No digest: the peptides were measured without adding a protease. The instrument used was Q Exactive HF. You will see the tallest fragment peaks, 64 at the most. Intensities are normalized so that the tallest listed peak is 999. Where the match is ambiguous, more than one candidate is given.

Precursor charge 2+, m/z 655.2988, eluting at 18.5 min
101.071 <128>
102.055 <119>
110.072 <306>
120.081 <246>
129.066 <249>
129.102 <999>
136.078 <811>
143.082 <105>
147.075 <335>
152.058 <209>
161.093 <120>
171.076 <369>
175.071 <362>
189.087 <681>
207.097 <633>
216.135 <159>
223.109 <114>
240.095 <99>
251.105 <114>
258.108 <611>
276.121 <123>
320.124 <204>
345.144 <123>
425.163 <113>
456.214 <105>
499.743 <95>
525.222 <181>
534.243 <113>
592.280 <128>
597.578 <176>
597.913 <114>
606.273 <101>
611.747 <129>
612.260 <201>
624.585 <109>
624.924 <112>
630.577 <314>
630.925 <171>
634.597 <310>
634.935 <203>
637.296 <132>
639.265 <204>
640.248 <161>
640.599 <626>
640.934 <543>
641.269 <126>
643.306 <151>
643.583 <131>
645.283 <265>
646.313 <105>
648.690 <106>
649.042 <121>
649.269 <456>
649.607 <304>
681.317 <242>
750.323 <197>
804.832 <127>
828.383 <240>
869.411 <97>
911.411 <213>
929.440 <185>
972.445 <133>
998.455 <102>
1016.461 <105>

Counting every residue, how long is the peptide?
Number of residues: 12.

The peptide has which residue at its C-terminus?
S, that is, serine.

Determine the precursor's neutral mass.
Result 1308.583 Da; calc: (m/z − 1.00728) × 2.

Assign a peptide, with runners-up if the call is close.
SSYSKQFTSSTS
Certainty: very high

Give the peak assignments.
* 101.07 = imm(Q)
* 120.08 = imm(F)
* 136.08 = imm(Y)
* 147.08 = a_2
* 175.07 = b_2
* 189.09 = y_2-H2O
* 207.10 = y_2
* 276.12 = y_3-H2O
* 320.12 = b_3-H2O
* 425.16 = b_4
* 456.21 = b_8-H2O++
* 681.32 = b_6
* 828.38 = b_7
* 911.41 = b_8-H2O
* 929.44 = b_8
* 972.45 = y_9
* 998.46 = b_9-H2O
* 1016.46 = b_9